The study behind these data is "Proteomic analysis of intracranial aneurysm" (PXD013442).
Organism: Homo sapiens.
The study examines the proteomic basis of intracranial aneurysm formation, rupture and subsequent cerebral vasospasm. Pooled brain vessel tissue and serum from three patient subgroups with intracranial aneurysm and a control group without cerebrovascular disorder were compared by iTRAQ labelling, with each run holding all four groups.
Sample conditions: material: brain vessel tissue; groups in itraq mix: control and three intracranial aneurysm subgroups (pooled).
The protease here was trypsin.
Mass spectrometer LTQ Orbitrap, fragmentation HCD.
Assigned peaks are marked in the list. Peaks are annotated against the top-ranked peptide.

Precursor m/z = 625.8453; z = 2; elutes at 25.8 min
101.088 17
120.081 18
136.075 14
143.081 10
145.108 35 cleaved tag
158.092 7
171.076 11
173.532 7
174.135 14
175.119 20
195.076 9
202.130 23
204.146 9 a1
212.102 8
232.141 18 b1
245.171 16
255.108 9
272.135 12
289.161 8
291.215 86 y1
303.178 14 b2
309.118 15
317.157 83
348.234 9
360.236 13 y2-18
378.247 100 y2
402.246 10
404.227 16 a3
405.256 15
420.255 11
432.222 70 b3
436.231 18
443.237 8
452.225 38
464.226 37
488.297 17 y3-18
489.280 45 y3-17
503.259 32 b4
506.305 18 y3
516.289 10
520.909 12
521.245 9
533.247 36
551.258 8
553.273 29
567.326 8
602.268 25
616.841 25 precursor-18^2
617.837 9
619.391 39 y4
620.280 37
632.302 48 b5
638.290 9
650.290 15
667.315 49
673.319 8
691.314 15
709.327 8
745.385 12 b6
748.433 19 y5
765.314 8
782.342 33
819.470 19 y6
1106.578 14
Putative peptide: (itraq4)-SAEAELQSK(itraq4)
Conf.: 0.99
Calculated monoisotopic mass: 1249.6758 Da; Explained intensity: 45%; Bond coverage: 8 of 8; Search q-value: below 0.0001; Species: Homo sapiens